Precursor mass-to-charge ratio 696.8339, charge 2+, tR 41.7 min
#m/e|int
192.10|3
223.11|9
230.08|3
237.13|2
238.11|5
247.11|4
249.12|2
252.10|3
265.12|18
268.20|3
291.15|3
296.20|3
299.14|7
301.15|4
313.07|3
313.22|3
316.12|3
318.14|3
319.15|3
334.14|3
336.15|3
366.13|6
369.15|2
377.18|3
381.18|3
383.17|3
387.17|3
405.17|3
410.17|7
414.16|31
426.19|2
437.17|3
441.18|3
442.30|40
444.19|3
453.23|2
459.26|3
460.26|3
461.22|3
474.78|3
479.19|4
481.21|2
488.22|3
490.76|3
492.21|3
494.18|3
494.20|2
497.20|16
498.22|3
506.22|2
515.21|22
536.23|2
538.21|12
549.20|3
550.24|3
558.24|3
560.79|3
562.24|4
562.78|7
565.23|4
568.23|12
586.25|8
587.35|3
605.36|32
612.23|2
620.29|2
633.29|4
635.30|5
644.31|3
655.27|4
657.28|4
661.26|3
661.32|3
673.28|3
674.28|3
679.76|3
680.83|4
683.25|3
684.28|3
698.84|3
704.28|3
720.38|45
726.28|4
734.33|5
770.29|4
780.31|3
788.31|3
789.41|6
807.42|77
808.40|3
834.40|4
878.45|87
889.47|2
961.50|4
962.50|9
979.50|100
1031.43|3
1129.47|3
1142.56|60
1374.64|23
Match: SYYTASDYPVVK (confidence 0.99)
Modified residues: none; Chemical formula: C65H93N13O21; Precursor mass error: -5.5 ppm; Intensity explained: 69%; Source protein: Zona pellucida sperm-binding protein 4 (ZP4, Q9BH11); Species: Bos taurus; Order taken from the database: S1-Y2, P9-K12
Assigned peaks: 442.30 is y(4), 605.36 is y(5), 720.38 is y(6), 807.42 is y(7), 878.45 is y(8), 979.50 is y(9), 1142.56 is y(10), 414.16 is b(3), 515.21 is b(4), 586.25 is b(5), 673.28 is b(6), 788.31 is b(7), 789.41 is y(7)-H2O, 961.50 is y(9)-H2O, 562.78 is y(10)-H2O^2, 644.31 is y(11)-H2O^2, 497.20 is b(4)-H2O, 568.23 is b(5)-H2O, 655.27 is b(6)-H2O, 770.29 is b(7)-H2O, 1129.47 is b(10)-H2O, 223.11 is a(2), 265.12 is int(YT), 296.20 is int(PVV), 318.14 is int(YTA-H2O), 336.15 is int(YTA), 459.26 is int(YPVV)

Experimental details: Sample organism: Bos taurus. Sample details: strain: Holstein (donor dams); material: pooled embryos; setting: developed in vivo; time: blastocyst. Protease used: trypsin. Analysis was carried out on timsTOF Pro.